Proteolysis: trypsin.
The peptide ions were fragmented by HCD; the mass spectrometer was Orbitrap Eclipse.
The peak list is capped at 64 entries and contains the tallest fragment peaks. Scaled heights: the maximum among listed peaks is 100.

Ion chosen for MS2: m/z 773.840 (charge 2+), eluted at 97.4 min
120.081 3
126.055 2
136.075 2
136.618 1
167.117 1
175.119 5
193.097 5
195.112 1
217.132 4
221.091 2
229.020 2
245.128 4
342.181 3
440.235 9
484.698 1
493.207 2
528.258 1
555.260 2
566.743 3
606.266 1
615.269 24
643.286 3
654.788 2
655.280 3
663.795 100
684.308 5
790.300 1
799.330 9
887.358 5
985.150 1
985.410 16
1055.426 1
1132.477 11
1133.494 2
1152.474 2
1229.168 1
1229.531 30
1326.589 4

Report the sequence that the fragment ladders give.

In neutral form, the 2+ precursor at m/z 773.840 has a mass of 1545.665 Da.

The y ladder begins at 19.018 (water plus a proton) and is read from the C-terminus:
y1 175.119: +156.101 = R
y3 440.235: +265.116 = tentatively H + Q, order unknown
y4 555.260: +115.025 = D
y5 684.308: +129.048 = E
y6 799.330: +115.022 = D
y7 985.410: +186.080 = W
y8 1132.477: +147.067 = F
y9 1229.531: +97.054 = P
y10 1326.589: +97.058 = P
From: last y ion; to: whole peptide (MH+); difference: 220.08 = tentatively G + Y, order unknown

That gives [220.08]PPFWDED[265.116]R; these steps do not settle the rest.

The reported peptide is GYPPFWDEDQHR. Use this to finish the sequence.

Gap 220.08 -> GY (220.085)
Gap 265.116 -> QH (265.117)
Calculated mass 1545.664 Da; observed 1545.665 Da.

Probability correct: 0.99
Assignments: 120.081 = Imm-F, 136.075 = Imm-Y, 167.117 = PP-CO internal, 175.119 = y1, 193.097 = a2, 195.112 = PP internal, 217.132 = PF-CO internal, 221.091 = b2, 245.128 = PF internal, 342.181 = PPF internal, 440.235 = y3, 484.698 = y7-NH3++, 493.207 = y7++, 528.258 = PPFW internal, 555.260 = y4, 566.743 = y8++, 606.266 = y9-H2O++, 615.269 = y9++, 643.286 = PPFWD internal, 654.788 = y10-H2O++, 655.280 = y10-NH3++, 663.795 = y10++, 684.308 = y5, 790.300 = PFWDED internal, 799.330 = y6, 985.410 = y7, 1132.477 = y8, 1229.531 = y9, 1326.589 = y10